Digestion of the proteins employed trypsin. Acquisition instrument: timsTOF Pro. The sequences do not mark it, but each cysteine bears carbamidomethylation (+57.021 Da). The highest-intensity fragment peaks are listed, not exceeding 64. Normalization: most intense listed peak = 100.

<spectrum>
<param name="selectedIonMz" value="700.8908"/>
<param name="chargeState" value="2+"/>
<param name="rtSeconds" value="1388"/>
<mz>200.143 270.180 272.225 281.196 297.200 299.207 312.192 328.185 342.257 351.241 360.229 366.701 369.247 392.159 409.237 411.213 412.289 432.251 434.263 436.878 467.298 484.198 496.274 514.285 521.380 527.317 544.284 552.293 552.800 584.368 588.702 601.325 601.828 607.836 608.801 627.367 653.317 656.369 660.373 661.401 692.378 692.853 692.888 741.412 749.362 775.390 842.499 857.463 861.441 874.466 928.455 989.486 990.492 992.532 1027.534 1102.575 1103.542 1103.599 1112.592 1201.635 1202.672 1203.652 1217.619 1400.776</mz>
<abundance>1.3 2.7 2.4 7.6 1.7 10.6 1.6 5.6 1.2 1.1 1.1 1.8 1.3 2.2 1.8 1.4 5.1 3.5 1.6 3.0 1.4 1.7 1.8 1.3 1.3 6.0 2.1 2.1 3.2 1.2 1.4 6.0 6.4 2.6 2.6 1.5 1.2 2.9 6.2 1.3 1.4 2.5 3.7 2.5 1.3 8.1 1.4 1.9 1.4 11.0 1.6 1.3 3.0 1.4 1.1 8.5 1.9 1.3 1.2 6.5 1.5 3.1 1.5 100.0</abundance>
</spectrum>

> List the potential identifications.
AKVLDVDVEKER (prob. 0.99)

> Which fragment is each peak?
y3 432.251
y5 660.373
y6 775.390
y7 874.466
y8 989.486
y9 1102.575
y10 1201.635
y10^2 601.325
b2 200.143
b3 299.207
b4 412.289
b5 527.317
b7 741.412
y11-H2O^2 656.369
b3-H2O 281.196
precursor-NH3^2 692.378
precursor 1400.776
internal-VLD 328.185
y10^2+i 601.828

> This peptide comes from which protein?
30S ribosomal protein S1 (CCNA_03702, A0A0H3CCW5), residues 427 to 438.

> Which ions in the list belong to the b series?
b2, b3, b4, b5 and b7.

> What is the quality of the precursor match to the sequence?
Theoretical m/z = 700.8908, thus error = 0.0 ppm.